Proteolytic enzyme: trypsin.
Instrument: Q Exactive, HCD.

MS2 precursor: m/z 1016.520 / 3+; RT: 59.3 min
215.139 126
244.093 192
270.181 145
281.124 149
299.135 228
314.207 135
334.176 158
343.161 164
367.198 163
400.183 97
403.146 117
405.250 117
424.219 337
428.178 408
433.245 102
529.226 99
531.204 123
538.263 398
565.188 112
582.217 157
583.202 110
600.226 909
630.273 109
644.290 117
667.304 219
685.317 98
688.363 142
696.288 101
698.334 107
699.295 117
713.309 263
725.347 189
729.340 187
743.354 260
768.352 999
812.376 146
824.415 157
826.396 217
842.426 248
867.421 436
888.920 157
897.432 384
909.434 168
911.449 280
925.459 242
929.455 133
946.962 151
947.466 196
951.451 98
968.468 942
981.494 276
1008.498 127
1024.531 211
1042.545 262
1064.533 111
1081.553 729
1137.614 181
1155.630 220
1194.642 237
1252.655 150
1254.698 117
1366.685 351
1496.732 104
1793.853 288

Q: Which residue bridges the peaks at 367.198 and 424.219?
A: Subtraction gives 57.021, which matches the residue mass of glycine (G) (57.021).

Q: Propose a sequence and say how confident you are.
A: LTGEDQVVSLIVPSNEGDILTVTENGYGK
Match confidence: secure

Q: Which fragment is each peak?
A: 768.352 y7, 968.468 y9, 600.226 int PSNEGD, 1081.553 y10, 867.421 y8, 428.178 int PSNE, 538.263 y5, 897.432 y17++, 1366.685 y13, 424.219 y4, 1793.853 y17, 911.449 b9-H2O, 1042.545 b10, 743.354 b7, 842.426 b8, 1194.642 y11, 299.135 int PSN, 1155.630 b11, 667.304 y6, 1024.531 b10-H2O, 947.466 y18++ isotope, 244.093 int DQ, 725.347 b7-H2O, 1137.614 b11-H2O, 343.161 int DQV, 367.198 y3, 824.415 b8-H2O, 888.920 y17-NH3++, 946.962 y18++, 281.124 int PSN-H2O, 314.207 int SLI, 929.455 b9, 215.139 b2, 644.290 b6, 403.146 int TGED, 1254.698 b12, 1064.533 y10-NH3, 951.451 y9-NH3

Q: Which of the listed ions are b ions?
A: b2, b6, b7, b8, b9, b10, b11 and b12.

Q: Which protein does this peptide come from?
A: DNA gyrase subunit A (gyrA, B6EN41), residues 731 to 759.

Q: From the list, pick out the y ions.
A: y3, y4, y5, y6, y7, y8, y9, y10, y11, y13, y17 and y18.

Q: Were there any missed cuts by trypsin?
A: None present.